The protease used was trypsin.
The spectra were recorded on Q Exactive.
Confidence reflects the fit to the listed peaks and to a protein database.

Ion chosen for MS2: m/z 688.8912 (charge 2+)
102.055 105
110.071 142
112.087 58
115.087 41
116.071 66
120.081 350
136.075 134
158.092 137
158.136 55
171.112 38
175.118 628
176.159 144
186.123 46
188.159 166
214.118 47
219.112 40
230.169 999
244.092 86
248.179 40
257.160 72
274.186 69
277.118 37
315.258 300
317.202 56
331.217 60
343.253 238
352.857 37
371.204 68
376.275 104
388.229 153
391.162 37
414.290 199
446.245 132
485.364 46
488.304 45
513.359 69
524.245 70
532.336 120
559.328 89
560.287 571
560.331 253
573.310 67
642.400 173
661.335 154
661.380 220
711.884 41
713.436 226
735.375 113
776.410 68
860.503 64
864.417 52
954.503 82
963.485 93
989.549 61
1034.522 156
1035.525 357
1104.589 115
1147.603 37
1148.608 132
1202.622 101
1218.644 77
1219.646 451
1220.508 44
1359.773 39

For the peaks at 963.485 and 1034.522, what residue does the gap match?
A difference of 71.037 is observed; it matches alanine (A), residue mass 71.037.

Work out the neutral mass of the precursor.
From (m/z − 1.00728) × 2 we get 1375.768 Da.

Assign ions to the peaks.
102.055 = immonium E; 112.087 = immonium R-NH3; 120.081 = immonium F; 158.092 = y1-NH3; 175.118 = y1; 230.169 = cleaved tag; 257.160 = y2-NH3; 274.186 = y2; 315.258 = a1; 343.253 = b1; 371.204 = y3-NH3; 388.229 = y3; 391.162 = internal FEN; 414.290 = b2; 485.364 = a3; 513.359 = b3; 642.400 = b4; 713.436 = b5; 735.375 = y6; 860.503 = b6; 864.417 = y7; 963.485 = y8; 989.549 = b7; 1034.522 = y9

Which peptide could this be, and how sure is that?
{"[TMT6plex]-IAVEAFENVR": "99%"}

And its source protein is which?
ABC-type xenobiotic transporter (NEMVEDRAFT_v1g237874, A7RFK3), residues 733 to 742.

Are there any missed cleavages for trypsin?
None were missed.

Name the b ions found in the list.
b1, b2, b3, b4, b5, b6 and b7.